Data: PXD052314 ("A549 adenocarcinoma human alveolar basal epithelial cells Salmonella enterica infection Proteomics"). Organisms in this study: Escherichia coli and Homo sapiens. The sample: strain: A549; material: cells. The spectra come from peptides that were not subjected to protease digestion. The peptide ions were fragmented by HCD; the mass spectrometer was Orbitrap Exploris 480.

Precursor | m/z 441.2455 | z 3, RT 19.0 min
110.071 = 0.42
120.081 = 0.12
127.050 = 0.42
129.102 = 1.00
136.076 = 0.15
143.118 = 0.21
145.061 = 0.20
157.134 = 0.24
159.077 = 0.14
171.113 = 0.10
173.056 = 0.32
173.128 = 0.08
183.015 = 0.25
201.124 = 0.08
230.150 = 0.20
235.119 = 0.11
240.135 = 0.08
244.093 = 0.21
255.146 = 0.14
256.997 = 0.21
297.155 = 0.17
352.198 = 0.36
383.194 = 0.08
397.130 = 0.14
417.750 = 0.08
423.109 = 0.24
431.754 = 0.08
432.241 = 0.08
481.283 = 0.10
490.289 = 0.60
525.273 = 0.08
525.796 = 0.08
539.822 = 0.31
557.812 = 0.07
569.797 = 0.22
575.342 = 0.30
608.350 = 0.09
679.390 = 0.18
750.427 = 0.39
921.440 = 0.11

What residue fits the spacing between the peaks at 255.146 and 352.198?
Here the gap is 97.052, a match for proline (P) with its residue mass of 97.053.

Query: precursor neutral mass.
With 1.00728 as the proton mass, (m/z − 1.00728) × 3 = 1320.715 Da.

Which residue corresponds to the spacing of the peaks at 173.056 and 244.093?
They sit 71.037 apart, and that matches alanine (A) (residue mass 71.037).

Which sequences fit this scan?
GDAVTKAAKQPHV
Posterior probability: 99%

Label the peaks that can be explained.
110.071 imm H | 143.118 int. AV-28 | 145.061 a2 | 171.113 int. AV | 173.056 b2 | 173.128 int. VT-28 | 201.124 int. VT | 230.150 int. TK | 235.119 int. PH | 244.093 b3 | 255.146 y2 | 352.198 y3 | 481.283 y9-18^2+ | 490.289 y9^2+ | 539.822 y10^2+ | 575.342 y11^2+ | 608.350 y5 | 679.390 y6 | 750.427 y7

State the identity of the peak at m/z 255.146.
The m/z 255.146 peak is y2, meaning the last 2 residues (HV), charge 1+.